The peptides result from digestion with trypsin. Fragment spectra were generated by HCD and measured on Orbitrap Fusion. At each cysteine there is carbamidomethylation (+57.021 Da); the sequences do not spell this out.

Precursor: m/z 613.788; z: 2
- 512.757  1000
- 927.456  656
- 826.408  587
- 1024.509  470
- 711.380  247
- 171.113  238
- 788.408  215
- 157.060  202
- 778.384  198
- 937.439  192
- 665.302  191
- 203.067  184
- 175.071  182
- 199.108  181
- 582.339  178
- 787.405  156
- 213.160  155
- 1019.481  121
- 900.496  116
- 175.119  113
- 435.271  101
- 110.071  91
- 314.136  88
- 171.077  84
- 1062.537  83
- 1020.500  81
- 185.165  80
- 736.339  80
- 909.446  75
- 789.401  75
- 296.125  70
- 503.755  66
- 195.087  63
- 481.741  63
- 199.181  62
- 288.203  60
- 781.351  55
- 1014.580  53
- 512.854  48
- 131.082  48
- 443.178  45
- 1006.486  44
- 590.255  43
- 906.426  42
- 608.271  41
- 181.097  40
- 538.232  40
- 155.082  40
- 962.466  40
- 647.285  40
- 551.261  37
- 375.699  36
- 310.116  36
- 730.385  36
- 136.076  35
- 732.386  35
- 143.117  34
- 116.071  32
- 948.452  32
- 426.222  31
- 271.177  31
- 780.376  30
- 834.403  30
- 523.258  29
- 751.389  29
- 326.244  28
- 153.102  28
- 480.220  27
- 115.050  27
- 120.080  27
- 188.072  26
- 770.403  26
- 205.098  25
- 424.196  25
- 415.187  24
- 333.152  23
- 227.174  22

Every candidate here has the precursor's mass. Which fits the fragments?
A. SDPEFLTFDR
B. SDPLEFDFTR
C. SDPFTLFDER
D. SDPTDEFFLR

The answer is SDPTDEFFLR, option D. The counts of b and y ions that match are 6 for A, 5 for B, 6 for C and 10 for D.

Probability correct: 99%
Ions assigned: {"y1": 175.119, "y2": 288.203, "y3": 435.271, "y4": 582.339, "y5": 711.380, "y6": 826.408, "y7": 927.456, "y8": 1024.509, "y8^2": 512.757, "b2": 203.067, "y2-17": 271.177, "y7-18": 909.446, "y8-18^2": 503.755, "a2": 175.071, "int PT-28": 171.113, "int PT-18": 181.097, "int PT": 199.108, "int DPT-18": 296.125, "int DPT": 314.136, "int PTDE": 443.178, "F immonium": 120.080}